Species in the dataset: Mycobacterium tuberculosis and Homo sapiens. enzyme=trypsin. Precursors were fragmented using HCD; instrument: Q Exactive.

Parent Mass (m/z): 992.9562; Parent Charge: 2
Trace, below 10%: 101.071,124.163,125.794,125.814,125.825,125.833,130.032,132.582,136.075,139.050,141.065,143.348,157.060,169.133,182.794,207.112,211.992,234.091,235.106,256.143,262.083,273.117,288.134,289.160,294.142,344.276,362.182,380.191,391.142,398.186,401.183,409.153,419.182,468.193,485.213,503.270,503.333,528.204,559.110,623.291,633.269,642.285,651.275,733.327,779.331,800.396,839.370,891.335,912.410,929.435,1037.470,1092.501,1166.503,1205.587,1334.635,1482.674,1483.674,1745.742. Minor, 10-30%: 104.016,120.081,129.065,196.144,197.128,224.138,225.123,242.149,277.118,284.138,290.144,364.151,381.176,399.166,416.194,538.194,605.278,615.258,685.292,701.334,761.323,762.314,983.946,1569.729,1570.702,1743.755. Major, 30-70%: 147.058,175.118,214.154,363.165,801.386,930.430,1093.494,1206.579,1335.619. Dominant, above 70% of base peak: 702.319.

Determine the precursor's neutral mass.
(m/z − 1.00728) × 2 = 1983.898 Da.

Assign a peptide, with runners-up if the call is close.
1. QLC(pam)SFEIYEVPWEDR | fairly confident, 90%

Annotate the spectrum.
{"101.071": "a1", "120.081": "imm F", "136.075": "imm Y", "169.133": "internal-VP-CO", "175.118": "y1", "197.128": "internal-VP", "207.112": "internal-SF-CO", "214.154": "a2", "224.138": "b2-H2O", "225.123": "b2-NH3", "234.091": "internal-C(pam)S-CO", "235.106": "internal-SF", "242.149": "b2", "256.143": "internal-PW-CO", "262.083": "internal-C(pam)S", "273.117": "y2-NH3", "277.118": "internal-FE", "284.138": "internal-PW", "288.134": "internal-LC(pam)", "290.144": "y2", "364.151": "internal-SFE", "391.142": "internal-C(pam)SF-H2O", "398.186": "b3-H2O", "399.166": "b3-NH3", "401.183": "y3-H2O", "409.153": "internal-C(pam)SF", "416.194": "b3", "419.182": "y3", "485.213": "b4-H2O", "528.204": "internal-PWED", "538.194": "internal-C(pam)SFE", "605.278": "y4", "633.269": "b5-NH3", "685.292": "y5-NH3", "702.319": "y5", "733.327": "y11-NH3^2+", "761.323": "b6-H2O", "762.314": "b6-NH3", "779.331": "b6", "801.386": "y6", "912.410": "y7-H2O", "930.430": "y7", "983.946": "precursor-H2O^2+", "1037.470": "b8-H2O", "1093.494": "y8", "1166.503": "b9-H2O", "1206.579": "y9", "1335.619": "y10", "1482.674": "y11", "1483.674": "y11 isotope", "1569.729": "y12", "1743.755": "y13"}

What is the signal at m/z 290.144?
m/z 290.144 is identified as y2, representing the last 2 residues (DR), charge 1+.

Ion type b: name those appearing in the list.
b2, b3 and b6.

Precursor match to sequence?
Calc. m/z 992.9591, error -2.9 ppm.